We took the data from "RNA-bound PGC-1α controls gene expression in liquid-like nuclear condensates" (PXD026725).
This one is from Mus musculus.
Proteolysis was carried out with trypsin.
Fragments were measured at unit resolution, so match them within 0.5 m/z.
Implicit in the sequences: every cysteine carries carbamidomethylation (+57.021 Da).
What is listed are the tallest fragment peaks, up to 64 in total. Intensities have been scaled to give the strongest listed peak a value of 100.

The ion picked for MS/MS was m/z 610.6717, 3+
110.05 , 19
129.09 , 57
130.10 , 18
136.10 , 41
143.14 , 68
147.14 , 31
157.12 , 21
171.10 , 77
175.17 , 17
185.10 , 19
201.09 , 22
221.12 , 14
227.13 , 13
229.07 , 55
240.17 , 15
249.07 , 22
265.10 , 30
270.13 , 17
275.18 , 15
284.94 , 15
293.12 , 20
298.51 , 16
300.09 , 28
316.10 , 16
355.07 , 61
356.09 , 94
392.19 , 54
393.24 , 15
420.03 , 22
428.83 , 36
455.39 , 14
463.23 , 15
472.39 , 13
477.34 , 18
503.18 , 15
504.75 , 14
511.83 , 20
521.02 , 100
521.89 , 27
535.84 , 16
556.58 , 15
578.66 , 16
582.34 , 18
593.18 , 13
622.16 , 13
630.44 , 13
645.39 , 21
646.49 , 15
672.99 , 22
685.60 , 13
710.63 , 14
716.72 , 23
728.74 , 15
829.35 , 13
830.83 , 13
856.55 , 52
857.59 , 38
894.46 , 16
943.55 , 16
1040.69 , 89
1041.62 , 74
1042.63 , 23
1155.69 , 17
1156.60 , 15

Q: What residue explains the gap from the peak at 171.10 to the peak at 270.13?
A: Taking the difference yields 99.03, in agreement with valine (V), residue mass 99.07.

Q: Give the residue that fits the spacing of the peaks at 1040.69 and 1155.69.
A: That is a gap of 115.00, so it matches aspartate (D) (residue mass 115.03).

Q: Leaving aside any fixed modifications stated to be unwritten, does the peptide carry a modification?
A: No reportable modification.

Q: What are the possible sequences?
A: VAVEYLDPSPEVQKKK
Confidence in the match: almost certain, 99%
Other possibilities: none close

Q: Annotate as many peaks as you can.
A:
521.02: y9++
1040.69: y9
171.10: b2
1041.62: y9 13C
143.14: a2
129.09: y1-H2O
856.55: y7
136.10: immonium Y
428.83: y7++
147.14: y1
716.72: y12++
1155.69: y10
270.13: b3
578.66: y10++
943.55: y8
275.18: y2
1156.60: y10 13C
630.44: y5
830.83: y14++
472.39: y8++